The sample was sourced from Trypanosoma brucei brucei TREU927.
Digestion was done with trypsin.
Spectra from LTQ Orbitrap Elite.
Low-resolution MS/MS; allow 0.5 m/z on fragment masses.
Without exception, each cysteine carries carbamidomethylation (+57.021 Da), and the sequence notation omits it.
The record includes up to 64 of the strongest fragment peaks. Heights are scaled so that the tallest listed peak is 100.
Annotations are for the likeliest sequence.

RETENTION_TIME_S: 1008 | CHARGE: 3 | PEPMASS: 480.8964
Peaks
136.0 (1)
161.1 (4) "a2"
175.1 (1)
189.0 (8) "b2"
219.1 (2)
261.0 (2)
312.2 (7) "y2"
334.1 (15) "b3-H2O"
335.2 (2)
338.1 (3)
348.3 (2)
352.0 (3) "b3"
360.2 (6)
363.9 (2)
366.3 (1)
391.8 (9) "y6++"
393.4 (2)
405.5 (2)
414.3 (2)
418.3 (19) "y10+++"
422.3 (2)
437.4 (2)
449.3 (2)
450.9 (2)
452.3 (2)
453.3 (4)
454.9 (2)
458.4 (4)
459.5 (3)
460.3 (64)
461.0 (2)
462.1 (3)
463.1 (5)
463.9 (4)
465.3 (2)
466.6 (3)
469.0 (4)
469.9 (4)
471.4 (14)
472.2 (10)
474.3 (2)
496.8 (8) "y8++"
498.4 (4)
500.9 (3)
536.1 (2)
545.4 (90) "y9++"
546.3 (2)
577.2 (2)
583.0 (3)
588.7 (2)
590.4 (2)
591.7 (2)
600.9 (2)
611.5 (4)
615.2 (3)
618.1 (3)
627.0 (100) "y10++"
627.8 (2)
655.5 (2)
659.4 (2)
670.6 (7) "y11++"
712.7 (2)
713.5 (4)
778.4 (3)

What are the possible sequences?
TSYPPLPEEDHR (confidence 99%)

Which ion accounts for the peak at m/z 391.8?
The ion y6++ gives the peak at m/z 391.8; it corresponds to the last 6 residues (PEEDHR), charge 2+.

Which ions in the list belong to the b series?
b2 and b3.

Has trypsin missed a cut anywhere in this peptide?
The peptide contains none.